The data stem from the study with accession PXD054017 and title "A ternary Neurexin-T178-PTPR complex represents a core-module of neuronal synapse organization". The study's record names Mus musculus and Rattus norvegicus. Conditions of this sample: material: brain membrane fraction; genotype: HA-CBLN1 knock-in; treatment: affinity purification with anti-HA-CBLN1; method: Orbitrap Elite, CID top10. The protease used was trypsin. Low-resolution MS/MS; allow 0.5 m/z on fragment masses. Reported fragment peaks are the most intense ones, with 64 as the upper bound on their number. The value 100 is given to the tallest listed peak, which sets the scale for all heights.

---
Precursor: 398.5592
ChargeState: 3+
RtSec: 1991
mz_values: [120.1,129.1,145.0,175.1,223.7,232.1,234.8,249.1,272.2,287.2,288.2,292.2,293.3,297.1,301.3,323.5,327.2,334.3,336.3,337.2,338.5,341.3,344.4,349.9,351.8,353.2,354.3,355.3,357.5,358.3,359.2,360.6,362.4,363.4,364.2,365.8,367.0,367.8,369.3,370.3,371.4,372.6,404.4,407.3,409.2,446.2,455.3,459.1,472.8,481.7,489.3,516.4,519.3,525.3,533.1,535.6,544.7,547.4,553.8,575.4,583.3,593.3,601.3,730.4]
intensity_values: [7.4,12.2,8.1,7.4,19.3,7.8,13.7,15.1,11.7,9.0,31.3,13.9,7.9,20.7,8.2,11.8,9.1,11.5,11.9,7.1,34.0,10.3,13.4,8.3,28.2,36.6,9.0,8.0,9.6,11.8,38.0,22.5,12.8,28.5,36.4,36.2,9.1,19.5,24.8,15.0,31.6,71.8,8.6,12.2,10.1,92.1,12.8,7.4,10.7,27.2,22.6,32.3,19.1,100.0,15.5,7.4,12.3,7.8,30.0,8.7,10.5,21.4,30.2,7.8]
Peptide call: SGSAKVAFSAIR
Estimated confidence: secure, 99%
Modifications: none
Elemental formula: C52H88N16O16
Mass error: -0.5 ppm
Explained intensity: 37%
Bonds covered: 8 of 11
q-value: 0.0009
Stretches of unproven order: A4-A7
Annotation:
120.1  imm. F
145.0  b2
175.1  y1
232.1  b3
288.2  y2
301.3  b7++
359.2  y3
365.8  b8-H2O++
446.2  y4
481.7  y9++
525.3  y10++
553.8  y11++
583.3  b7-H2O
593.3  y5
601.3  b7
730.4  b8-H2O